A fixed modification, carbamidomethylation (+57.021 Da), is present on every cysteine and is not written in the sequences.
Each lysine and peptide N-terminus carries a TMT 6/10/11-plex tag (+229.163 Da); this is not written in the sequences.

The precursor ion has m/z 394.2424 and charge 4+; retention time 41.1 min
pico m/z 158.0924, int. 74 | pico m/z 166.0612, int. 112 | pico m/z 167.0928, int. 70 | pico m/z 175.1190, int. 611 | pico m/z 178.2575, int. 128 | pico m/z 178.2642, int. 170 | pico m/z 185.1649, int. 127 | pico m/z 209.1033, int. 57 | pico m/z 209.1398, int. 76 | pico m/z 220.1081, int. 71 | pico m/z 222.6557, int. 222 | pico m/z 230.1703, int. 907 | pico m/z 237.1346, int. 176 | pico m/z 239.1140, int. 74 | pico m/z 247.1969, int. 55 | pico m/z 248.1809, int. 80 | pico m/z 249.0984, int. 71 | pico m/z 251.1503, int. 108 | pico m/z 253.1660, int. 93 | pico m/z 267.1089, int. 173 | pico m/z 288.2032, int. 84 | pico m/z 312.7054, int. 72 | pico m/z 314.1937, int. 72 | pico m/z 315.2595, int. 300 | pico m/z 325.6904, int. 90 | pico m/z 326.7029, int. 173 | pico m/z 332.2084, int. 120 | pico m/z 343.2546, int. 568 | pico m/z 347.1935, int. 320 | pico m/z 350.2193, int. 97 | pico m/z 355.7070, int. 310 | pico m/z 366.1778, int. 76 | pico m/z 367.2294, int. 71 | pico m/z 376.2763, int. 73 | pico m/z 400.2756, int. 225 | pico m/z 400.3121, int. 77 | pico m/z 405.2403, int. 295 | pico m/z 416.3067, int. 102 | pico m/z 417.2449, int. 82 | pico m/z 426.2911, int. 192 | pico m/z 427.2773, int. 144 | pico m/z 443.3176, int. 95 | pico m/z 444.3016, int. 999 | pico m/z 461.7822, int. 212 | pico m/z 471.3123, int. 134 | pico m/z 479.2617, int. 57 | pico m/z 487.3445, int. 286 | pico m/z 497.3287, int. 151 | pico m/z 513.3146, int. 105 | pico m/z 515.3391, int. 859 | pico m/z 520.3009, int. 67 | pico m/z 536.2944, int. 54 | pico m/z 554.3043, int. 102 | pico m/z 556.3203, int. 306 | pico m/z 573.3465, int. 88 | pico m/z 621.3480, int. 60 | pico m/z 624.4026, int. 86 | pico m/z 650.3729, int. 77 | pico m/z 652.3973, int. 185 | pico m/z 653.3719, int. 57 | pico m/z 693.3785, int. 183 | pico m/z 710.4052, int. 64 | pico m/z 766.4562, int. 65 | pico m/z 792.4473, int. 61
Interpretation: ITAHLVHELRR
Reliability: 0.99
PTMs: only the fixed ones
Elemental formula: C67[13C]4H121N22[15N]O17
Calculated monoisotopic mass: 1572.9415 Da
Mass error: -0.7 ppm
Bond coverage: 9 of 10
Neutral mass: 1572.940 Da
Stretches of unproven order: L9-R10
Fragment annotation: b2+ = 444.3016, intact tag = 230.1703, b3+ = 515.3391, y1+ = 175.1190, b1+ = 343.2546, y5-NH3++ = 347.1935, y5++ = 355.7070, y4-NH3+ = 556.3203, a1+ = 315.2595, y6++ = 405.2403, a3+ = 487.3445, y3++ = 222.6557, y7++ = 461.7822, b2-H2O+ = 426.2911, b4+ = 652.3973, y5-NH3+ = 693.3785, internal VH = 237.1346, internal HE = 267.1089, b4++ = 326.7029, b3-H2O+ = 497.3287, y3-NH3+ = 427.2773, internal HL = 251.1503, a2+ = 416.3067, internal HLV = 350.2193, y4+ = 573.3465, a4+ = 624.4026, internal VH-CO = 209.1398, internal VHE = 366.1778, internal HE-CO = 239.1140, y1-NH3+ = 158.0924, y2-NH3+ = 314.1937, internal HE-H2O = 249.0984, y5+ = 710.4052, y6-NH3+ = 792.4473, internal AH = 209.1033, internal LVHE = 479.2617, internal HELR = 536.2944

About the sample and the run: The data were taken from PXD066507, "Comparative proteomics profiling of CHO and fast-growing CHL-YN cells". The sample originates from Cricetulus griseus. RIPA lysis, DTT/iodoacetamide, SP3 cleanup, on-bead trypsin digestion, TMT10plex labelling, pooling, basic reversed-phase fractionation into 24 fractions; nanoLC C18 90 min gradient, Orbitrap Fusion Lumos, data-dependent top-15 HCD MS2. Conditions of this sample: tmt channels: CHO-K1-IgG cells, CHL-YN-IgG cells, lung tissue (triplicates); fraction: 12. Cleaved with trypsin. The peptide ions were fragmented by HCD; the mass spectrometer was Orbitrap Fusion Lumos.